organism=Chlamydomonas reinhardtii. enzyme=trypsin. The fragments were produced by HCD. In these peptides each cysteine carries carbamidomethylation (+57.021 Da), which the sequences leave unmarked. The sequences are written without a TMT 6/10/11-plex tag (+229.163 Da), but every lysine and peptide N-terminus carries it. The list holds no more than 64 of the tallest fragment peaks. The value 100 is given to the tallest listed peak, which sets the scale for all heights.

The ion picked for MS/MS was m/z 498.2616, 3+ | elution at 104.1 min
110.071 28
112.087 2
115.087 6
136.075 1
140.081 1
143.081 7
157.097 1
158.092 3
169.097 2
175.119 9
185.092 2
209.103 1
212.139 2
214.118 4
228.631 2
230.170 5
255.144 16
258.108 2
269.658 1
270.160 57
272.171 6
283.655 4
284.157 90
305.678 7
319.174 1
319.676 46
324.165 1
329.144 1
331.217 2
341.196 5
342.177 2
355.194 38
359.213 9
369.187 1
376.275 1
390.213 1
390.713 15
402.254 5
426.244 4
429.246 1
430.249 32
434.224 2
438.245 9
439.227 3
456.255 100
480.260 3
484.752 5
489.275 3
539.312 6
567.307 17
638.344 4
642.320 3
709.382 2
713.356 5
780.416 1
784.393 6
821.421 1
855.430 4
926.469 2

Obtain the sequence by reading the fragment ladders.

Neutral precursor mass: 1491.763 Da, from m/z 498.2616 at charge 3+.

Here is the y series, read from the C-terminus and starting from water plus a proton (19.018):
y1 175.119: +156.101 = R
y2 272.171: +97.052 = P
y4 456.255: +184.084 = a gap, perhaps P + S
y 642.320: +186.065 = a gap, perhaps W, or A + D, or E + G
y 713.356: +71.036 = A
y 784.393: +71.037 = A
y 855.430: +71.037 = A
y 926.469: +71.039 = A
Step from the final y ion to the whole peptide (MH+): 566.30 = a stretch that the mass alone does not identify

b series, N-terminal end first, starting from the mass of a proton (1.007):
b1 359.213: +358.206 = E with the terminal +229.16
b2 430.249: +71.036 = A
b3 567.307: +137.058 = H
b4 638.344: +71.037 = A
b5 709.382: +71.038 = A
b6 780.416: +71.034 = A

From these steps alone: EAHAAAA{186.065}{184.084}PR.

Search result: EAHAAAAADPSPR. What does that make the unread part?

186.065: AD, 186.064 by calculation
184.084: PS, 184.085 by calculation
Total: 1491.763 Da calculated, 1491.763 Da from the precursor.

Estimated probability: 0.99
Assigned peaks: 110.071: imm(H) | 112.087: imm(R-NH3) | 115.087: int(AA-CO) | 143.081: int(AA) | 157.097: int(PS-CO) | 158.092: y1-NH3 | 175.119: y1 | 185.092: int(PS) | 209.103: int(AH) | 214.118: int(AAA) | 228.631: y4 2+ | 230.170: whole tag | 255.144: y2-NH3 | 258.108: int(AAD) | 272.171: y2 | 284.157: b3 2+ | 319.676: b4 2+ | 329.144: int(AAAD) | 331.217: a1 | 341.196: y3-H2O | 342.177: y3-NH3 | 355.194: b5 2+ | 359.213: b1 | 390.713: b6 2+ | 402.254: a2 | 430.249: b2 | 438.245: y4-H2O | 439.227: y4-NH3 | 456.255: y4 | 539.312: a3 | 567.307: b3 | 638.344: b4 | 642.320: y6 | 709.382: b5 | 713.356: y7 | 780.416: b6 | 784.393: y8 | 855.430: y9 | 926.469: y10